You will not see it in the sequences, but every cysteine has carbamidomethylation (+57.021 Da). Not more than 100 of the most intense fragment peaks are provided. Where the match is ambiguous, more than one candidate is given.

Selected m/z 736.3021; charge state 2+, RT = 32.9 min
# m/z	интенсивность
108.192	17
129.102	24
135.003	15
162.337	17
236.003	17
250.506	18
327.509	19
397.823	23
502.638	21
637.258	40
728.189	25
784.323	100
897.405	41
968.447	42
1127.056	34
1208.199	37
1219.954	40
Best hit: NNCDALFSNCEK
Posterior probability: 90%
Mods: only the fixed ones; Share of listed intensity explained: 47%; Cleavages seen: 4 of 11; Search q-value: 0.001
Fragment assignments: y6+ = 784.32, y8+ = 968.45, y7+ = 897.41, y5+ = 637.26, y1-H2O+ = 129.10

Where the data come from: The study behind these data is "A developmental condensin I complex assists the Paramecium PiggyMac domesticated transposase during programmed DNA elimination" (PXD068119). Sample source (organism): Paramecium tetraurelia. The protease here was trypsin. The instrument in this experiment was timsTOF Pro 2.